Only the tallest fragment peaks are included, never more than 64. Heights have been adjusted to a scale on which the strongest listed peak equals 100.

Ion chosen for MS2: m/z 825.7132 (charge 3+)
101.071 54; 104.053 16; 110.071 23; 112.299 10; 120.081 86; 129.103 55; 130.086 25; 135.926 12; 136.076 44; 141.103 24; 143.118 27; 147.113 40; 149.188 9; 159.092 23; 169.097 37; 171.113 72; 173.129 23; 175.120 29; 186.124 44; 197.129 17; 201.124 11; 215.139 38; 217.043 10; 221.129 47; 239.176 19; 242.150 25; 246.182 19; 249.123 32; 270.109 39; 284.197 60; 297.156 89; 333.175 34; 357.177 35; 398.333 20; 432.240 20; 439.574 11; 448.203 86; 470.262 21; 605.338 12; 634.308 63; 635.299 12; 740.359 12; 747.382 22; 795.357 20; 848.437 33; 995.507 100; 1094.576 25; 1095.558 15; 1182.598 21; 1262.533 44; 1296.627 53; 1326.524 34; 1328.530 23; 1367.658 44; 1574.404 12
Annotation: 147.113 (y1) | 246.182 (y2) | 432.240 (y4) | 795.357 (y7) | 1326.524 (y12) | 249.123 (b2) | 740.359 (b6) | 129.103 (y1-H2O) | 130.086 (y1-NH3) | 1262.533 (y12-CH4SO) | 221.129 (a2) | 270.109 (internal PGD) | 297.156 (internal PAQ) | 101.071 (imm. Q) | 104.053 (imm. M) | 120.081 (imm. F) | 136.076 (imm. Y)
Peptide matches:
1. TFLSQYLPAQPGDMMTM(+15.99)DGEVK (0.75)
2. TFLSQYLPAQPGDMM(+15.99)TMDGEVK (0.10)
3. TFLSQYLPAQPGDM(+15.99)MTMDGEVK (0.05)
Same sequence; the site is what is uncertain.
Protein: tRNA-specific 2-thiouridylase MnmA (mnmA, O35020) | Organism: Bacillus subtilis

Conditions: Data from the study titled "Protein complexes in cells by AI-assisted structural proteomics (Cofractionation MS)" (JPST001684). The sample was prepared from Bacillus subtilis subsp. subtilis str. 168. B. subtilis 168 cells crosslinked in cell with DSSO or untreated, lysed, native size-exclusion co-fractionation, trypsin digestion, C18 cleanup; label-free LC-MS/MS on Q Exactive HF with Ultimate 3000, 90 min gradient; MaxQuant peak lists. Sample conditions: strain: 168. Digestion was done with trypsin.